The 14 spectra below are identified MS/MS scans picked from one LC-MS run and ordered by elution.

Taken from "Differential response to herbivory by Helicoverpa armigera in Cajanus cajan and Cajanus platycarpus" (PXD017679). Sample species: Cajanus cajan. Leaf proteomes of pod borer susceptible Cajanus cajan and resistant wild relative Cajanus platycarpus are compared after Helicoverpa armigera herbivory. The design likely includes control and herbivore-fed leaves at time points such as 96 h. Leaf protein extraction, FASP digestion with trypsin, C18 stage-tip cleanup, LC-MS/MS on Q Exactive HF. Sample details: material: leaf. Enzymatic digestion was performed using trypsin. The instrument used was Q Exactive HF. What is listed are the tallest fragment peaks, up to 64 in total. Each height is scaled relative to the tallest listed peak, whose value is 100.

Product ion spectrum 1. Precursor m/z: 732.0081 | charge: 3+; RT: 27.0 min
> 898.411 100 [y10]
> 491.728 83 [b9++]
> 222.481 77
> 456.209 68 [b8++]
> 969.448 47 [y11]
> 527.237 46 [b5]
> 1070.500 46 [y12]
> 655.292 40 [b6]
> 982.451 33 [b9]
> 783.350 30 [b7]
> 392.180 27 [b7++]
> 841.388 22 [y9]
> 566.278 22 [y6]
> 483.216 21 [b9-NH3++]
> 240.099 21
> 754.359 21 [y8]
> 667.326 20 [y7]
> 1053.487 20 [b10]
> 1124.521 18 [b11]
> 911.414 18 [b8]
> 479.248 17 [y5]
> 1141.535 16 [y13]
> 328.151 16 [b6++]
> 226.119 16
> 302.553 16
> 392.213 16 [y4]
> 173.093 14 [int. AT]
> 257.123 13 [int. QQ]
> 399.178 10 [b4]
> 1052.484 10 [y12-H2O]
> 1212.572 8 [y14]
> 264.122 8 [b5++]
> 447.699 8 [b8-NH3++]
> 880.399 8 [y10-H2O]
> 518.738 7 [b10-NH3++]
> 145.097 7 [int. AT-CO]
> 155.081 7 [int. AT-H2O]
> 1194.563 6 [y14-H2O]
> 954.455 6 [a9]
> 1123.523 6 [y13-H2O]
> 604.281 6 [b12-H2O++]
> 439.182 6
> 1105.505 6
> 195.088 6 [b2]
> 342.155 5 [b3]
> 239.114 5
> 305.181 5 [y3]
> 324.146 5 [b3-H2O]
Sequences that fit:
1) HGFGQQQQAAATAGSSTSSSGTK (very high, 99%)
Theoretical neutral mass: 2193.0047 Da; Mass error: -1.0 ppm; Intensity explained: 86%; Measured neutral mass: 2193.002 Da

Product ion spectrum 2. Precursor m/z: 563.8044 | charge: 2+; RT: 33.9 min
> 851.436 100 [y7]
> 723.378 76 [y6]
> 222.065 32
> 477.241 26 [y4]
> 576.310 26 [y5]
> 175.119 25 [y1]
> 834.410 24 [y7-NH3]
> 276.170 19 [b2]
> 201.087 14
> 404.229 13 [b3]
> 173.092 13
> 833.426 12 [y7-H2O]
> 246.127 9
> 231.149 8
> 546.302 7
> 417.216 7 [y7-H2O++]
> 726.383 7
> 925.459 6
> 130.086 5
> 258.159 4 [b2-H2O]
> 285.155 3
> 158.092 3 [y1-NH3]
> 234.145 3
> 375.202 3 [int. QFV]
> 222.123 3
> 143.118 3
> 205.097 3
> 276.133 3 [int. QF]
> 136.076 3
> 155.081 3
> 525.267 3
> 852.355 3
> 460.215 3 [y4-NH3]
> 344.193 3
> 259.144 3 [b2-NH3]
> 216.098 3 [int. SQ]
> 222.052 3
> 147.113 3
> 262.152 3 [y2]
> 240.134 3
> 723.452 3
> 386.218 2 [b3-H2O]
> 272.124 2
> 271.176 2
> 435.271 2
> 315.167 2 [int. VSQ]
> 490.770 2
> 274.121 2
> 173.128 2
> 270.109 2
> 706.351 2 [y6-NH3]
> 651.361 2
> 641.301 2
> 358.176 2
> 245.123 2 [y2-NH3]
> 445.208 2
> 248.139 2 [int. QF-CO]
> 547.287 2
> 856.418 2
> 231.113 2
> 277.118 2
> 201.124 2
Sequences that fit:
1) FKQFVSQSR (very high, 99%)
Theoretical neutral mass: 1125.5931 Da; Mass error: +1.0 ppm; Intensity explained: 67%; Measured neutral mass: 1125.594 Da

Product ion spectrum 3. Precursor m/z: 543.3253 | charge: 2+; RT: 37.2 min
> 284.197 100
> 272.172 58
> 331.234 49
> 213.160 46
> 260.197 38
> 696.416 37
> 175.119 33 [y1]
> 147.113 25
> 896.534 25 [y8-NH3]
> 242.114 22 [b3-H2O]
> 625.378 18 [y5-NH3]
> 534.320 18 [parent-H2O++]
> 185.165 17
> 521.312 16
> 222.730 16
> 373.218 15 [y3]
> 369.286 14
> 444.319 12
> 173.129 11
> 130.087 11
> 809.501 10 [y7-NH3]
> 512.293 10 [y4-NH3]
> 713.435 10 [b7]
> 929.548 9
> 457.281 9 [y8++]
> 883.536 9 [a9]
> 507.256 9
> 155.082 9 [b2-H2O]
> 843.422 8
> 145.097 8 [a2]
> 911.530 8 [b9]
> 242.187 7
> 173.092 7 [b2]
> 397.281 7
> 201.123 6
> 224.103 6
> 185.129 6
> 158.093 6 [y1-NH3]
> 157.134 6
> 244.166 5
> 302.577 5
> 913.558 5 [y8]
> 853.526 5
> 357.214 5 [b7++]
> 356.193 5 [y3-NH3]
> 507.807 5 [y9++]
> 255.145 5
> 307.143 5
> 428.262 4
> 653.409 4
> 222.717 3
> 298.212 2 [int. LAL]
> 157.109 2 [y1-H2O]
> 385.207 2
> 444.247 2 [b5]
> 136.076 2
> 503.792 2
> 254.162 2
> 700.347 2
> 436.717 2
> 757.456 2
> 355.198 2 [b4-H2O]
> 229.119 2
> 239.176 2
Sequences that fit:
1) ATSLALRPTR (very high, 99%)
Theoretical neutral mass: 1084.6353 Da; Mass error: +0.7 ppm; Intensity explained: 30%; Measured neutral mass: 1084.636 Da

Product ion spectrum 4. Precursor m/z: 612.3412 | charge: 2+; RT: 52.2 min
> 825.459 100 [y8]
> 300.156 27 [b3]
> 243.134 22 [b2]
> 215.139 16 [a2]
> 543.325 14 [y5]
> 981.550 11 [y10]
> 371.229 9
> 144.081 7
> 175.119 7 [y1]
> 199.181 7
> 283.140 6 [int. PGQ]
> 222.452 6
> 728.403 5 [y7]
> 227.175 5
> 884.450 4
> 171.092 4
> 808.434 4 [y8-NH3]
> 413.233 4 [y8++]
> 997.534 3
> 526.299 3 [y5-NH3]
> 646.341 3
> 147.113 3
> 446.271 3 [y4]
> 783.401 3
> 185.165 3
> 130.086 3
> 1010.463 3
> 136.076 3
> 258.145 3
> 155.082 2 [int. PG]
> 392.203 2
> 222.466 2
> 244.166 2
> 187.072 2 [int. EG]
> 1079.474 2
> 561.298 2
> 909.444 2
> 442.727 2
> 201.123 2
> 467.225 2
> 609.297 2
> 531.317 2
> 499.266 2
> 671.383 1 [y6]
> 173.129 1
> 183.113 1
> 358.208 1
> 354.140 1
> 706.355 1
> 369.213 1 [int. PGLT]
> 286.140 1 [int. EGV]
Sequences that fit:
1) LEGVPGQPGLTR (very high, 99%)
Theoretical neutral mass: 1222.6670 Da; Mass error: +0.7 ppm; Intensity explained: 71%; Measured neutral mass: 1222.668 Da
Likely also present: LLLTHDIAAEK, 2+, precursor 612.35. Ions: y1 147.11, b2 227.18, y5 531.32, y6 646.34, y7 783.40, y8 884.45, y9 997.53

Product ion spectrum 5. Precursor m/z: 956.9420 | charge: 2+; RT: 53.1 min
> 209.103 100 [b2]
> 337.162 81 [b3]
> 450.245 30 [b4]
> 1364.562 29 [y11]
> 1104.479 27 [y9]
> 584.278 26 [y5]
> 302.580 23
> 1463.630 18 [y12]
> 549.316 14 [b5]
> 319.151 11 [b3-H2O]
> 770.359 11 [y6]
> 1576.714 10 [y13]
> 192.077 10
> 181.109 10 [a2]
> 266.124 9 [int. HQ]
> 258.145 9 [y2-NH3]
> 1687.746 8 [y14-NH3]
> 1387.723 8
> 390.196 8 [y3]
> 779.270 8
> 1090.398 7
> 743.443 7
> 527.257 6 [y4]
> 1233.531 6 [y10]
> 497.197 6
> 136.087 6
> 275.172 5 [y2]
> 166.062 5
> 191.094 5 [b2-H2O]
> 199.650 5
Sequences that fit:
1) AHQLVMEGYNWGHDQK (very high, 99%)
Theoretical neutral mass: 1911.8686 Da; Mass error: +0.4 ppm; Intensity explained: 83%; Measured neutral mass: 1911.869 Da

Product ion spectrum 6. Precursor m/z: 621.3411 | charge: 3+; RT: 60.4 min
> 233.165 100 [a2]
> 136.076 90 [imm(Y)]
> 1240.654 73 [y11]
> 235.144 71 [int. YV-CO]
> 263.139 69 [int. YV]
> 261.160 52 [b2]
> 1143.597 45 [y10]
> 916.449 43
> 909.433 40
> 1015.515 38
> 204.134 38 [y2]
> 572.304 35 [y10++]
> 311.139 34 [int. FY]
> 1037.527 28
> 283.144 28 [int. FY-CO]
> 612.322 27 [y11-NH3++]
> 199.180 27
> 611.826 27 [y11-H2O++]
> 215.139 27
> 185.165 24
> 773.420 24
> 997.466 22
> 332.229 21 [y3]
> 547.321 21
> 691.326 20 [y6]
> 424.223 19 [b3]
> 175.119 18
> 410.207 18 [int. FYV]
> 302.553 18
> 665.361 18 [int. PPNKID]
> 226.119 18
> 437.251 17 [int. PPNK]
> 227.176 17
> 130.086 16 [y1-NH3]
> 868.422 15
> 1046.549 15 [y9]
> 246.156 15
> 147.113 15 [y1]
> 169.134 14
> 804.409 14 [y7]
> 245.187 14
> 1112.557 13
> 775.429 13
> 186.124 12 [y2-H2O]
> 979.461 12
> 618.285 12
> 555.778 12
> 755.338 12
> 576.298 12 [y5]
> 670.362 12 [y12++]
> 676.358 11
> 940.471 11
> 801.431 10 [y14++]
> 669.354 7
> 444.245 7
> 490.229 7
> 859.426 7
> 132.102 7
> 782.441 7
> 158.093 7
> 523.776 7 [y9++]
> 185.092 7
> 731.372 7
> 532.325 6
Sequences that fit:
1) IFYVVPPNKIDEDKGK (very high, 99%)
Theoretical neutral mass: 1860.9985 Da; Mass error: +1.6 ppm; Intensity explained: 61%; Measured neutral mass: 1861.001 Da
Likely also present: SKLDPQIYGSPESAITR, 3+, precursor 621.33. Ions: y1 175.12, b4 444.25, y5 547.32, b6 669.35, y6 676.36, y7 773.42, b7 782.44

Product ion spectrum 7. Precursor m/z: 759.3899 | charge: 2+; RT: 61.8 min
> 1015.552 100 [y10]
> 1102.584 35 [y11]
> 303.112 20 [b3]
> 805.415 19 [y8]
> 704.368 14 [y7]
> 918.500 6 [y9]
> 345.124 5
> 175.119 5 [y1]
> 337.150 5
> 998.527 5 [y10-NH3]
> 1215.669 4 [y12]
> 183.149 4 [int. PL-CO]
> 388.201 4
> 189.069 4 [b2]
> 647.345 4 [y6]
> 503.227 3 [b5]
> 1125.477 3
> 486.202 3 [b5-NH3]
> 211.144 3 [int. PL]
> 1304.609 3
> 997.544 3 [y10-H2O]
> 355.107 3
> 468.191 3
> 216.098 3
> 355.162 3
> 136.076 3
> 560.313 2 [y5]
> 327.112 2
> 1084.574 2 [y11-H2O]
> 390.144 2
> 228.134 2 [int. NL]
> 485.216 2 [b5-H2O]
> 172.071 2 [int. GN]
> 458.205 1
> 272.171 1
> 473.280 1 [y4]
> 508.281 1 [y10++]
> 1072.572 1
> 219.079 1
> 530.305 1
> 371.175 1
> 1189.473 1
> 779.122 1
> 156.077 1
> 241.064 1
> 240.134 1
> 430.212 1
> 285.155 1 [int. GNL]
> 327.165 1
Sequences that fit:
1) MGNLSPLTGSSGQIR (very high, 99%)
Theoretical neutral mass: 1516.7668 Da; Mass error: -1.0 ppm; Intensity explained: 82%; Measured neutral mass: 1516.765 Da

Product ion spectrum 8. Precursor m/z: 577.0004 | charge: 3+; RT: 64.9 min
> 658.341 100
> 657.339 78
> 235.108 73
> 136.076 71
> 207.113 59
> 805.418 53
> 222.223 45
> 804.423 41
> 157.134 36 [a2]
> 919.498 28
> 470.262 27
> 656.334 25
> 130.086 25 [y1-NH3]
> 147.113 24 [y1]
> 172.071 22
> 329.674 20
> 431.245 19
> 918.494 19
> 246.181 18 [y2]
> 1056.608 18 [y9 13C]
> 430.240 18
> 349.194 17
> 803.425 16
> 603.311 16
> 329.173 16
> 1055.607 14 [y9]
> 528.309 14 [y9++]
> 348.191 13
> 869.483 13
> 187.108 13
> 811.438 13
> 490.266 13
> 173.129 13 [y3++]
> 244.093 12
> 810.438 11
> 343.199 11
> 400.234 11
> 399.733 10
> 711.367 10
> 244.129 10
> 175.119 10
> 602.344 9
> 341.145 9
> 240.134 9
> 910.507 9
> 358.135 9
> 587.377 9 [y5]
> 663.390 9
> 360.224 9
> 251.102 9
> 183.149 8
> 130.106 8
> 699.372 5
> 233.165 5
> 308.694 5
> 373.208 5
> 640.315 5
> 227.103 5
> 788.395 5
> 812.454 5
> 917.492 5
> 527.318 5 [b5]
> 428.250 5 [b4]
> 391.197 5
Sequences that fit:
1) AIKDVFPNEKELVVK (high, 90%)
Theoretical neutral mass: 1727.9822 Da; Mass error: -1.6 ppm; Intensity explained: 15%; Measured neutral mass: 1727.979 Da

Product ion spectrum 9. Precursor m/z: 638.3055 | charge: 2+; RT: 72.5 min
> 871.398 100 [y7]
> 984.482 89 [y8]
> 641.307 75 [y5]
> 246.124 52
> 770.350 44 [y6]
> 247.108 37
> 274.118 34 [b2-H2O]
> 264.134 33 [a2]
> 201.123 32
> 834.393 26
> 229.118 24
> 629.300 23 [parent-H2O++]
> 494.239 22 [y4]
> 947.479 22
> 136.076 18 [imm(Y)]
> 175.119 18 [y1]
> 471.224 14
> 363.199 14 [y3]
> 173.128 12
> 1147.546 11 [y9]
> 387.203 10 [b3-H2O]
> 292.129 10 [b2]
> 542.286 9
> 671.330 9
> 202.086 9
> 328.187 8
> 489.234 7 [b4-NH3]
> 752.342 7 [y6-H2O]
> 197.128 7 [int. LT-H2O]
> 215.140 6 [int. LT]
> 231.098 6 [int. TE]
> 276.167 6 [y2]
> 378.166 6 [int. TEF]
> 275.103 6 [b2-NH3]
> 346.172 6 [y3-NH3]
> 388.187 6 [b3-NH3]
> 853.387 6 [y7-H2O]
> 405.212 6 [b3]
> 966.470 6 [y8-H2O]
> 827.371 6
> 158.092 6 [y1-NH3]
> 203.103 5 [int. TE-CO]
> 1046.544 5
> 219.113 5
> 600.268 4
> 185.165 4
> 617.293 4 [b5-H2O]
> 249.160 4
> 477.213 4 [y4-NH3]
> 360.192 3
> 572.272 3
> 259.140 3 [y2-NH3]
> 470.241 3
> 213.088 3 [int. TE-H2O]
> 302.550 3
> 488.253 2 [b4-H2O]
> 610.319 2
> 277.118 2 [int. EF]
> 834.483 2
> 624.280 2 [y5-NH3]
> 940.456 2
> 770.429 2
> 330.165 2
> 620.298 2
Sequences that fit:
1) QYLTEFMSTR (very high, 99%)
Theoretical neutral mass: 1274.5965 Da; Mass error: -0.1 ppm; Intensity explained: 67%; Measured neutral mass: 1274.596 Da

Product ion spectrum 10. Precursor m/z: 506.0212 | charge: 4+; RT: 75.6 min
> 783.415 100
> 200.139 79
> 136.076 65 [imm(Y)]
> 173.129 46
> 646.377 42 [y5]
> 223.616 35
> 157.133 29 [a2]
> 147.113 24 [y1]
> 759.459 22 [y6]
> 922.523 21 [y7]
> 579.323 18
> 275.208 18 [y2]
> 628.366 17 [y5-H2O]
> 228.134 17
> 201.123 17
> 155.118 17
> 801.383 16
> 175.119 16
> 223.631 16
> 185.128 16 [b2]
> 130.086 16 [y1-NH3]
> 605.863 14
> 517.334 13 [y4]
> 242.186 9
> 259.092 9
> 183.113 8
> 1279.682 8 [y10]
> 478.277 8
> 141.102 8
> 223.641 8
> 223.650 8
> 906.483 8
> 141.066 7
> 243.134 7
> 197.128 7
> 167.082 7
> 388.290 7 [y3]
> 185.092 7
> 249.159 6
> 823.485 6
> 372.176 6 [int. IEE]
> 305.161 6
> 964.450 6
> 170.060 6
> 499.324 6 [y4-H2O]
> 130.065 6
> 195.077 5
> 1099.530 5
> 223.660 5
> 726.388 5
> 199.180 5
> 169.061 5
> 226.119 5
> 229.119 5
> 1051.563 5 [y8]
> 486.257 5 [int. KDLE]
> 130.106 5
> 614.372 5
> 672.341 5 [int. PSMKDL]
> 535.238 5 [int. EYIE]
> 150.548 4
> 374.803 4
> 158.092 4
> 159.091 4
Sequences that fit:
1) LANPSMKDLEYIEELKK (very high, 99%)
Theoretical neutral mass: 2020.0551 Da; Mass error: +0.3 ppm; Intensity explained: 35%; Measured neutral mass: 2020.056 Da

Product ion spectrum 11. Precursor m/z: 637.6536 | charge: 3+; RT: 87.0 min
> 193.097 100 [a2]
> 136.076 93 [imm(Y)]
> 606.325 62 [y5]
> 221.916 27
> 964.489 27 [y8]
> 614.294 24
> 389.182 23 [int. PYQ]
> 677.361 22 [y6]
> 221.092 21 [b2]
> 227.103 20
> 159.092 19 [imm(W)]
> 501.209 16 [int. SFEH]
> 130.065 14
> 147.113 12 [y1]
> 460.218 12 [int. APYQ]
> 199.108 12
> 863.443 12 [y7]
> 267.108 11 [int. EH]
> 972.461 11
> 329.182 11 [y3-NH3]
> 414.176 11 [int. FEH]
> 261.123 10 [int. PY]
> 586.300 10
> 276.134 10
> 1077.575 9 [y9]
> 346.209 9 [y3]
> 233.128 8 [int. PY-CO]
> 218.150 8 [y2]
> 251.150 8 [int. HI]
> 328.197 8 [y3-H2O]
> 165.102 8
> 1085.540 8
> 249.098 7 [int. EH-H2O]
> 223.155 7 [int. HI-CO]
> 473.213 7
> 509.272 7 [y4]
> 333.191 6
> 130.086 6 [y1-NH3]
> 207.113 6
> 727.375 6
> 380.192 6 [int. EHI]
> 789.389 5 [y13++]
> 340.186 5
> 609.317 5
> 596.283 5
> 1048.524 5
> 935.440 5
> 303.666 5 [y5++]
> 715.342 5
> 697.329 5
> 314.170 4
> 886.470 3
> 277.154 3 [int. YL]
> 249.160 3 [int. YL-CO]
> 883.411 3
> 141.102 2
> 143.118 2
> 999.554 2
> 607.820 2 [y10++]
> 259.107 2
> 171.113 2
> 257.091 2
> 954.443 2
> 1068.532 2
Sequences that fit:
1) GYLSFEHITWAPYQAK (very high, 99%)
Theoretical neutral mass: 1909.9363 Da; Mass error: +1.4 ppm; Intensity explained: 71%; Measured neutral mass: 1909.939 Da

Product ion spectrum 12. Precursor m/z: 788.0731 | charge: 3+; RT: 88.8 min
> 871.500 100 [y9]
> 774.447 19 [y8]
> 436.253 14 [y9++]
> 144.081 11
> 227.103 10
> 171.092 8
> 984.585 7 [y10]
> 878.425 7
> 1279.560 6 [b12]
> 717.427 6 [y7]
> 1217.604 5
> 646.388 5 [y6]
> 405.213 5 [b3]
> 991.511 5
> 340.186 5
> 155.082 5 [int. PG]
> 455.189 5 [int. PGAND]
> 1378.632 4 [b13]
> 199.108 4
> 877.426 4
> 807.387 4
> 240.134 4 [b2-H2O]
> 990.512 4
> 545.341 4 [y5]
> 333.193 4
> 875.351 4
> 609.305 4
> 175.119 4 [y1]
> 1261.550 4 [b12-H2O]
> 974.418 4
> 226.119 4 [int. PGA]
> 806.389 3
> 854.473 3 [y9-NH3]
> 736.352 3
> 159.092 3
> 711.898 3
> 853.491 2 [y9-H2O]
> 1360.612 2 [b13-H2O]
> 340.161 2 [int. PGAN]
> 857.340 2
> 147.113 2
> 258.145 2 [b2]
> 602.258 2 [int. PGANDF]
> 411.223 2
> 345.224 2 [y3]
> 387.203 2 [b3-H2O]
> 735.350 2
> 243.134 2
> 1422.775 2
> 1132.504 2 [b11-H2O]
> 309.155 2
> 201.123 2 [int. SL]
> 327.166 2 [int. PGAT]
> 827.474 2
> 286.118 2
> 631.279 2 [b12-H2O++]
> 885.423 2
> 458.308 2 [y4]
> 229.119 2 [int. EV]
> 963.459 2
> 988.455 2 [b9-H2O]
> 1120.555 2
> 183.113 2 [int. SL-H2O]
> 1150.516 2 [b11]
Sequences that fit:
1) EKFPGANDFGSEVIPGATSLGLR (very high, 99%)
Theoretical neutral mass: 2361.1965 Da; Mass error: +0.4 ppm; Intensity explained: 66%; Measured neutral mass: 2361.197 Da

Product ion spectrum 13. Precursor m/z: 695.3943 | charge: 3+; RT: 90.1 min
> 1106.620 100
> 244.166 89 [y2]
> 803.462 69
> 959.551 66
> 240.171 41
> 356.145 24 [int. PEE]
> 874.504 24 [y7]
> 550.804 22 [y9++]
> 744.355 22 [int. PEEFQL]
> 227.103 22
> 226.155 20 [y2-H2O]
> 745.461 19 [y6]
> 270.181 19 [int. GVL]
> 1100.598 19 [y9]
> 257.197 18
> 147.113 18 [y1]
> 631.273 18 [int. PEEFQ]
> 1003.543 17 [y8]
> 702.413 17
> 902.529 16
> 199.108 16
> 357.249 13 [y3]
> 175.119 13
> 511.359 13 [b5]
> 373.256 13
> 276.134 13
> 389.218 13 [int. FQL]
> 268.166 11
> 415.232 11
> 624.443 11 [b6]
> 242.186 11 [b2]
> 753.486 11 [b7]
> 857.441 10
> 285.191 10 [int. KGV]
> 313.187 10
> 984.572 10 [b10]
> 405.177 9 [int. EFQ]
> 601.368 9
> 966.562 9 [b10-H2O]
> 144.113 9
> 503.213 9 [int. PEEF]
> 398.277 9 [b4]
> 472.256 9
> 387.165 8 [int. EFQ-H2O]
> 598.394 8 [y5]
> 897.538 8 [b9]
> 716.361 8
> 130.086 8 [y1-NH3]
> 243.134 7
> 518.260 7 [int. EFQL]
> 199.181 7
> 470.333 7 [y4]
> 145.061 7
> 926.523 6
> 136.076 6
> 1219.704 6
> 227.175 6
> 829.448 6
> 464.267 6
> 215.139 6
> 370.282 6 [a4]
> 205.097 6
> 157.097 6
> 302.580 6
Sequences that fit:
1) LKGVLLESGSPEEFQLLPK (very high, 99%)
Theoretical neutral mass: 2083.1565 Da; Mass error: +2.2 ppm; Intensity explained: 47%; Measured neutral mass: 2083.161 Da

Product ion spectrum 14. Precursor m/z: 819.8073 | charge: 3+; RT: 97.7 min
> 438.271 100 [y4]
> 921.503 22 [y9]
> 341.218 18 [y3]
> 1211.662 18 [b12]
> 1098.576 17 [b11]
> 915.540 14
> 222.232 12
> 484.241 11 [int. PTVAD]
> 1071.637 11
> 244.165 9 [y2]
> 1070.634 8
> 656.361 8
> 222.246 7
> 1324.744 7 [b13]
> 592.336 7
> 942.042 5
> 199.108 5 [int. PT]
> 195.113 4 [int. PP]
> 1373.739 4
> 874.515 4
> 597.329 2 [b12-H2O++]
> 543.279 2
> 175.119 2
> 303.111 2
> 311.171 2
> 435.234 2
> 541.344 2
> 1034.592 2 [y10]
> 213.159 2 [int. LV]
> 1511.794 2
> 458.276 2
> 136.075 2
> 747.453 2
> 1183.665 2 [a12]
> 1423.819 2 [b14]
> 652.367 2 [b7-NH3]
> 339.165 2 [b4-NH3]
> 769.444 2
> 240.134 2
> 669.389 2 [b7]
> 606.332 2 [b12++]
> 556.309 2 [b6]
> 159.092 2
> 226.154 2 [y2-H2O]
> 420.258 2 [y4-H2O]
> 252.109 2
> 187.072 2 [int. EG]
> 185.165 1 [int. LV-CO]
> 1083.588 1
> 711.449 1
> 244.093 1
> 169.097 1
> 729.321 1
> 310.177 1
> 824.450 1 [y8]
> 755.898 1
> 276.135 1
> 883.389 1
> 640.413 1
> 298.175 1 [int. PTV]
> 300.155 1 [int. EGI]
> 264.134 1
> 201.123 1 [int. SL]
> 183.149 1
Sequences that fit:
1) AAVNSLLKDEGILVIPTVADPPPK (high, 90%)
Theoretical neutral mass: 2456.3890 Da; Mass error: +4.5 ppm; Intensity explained: 66%; Measured neutral mass: 2456.400 Da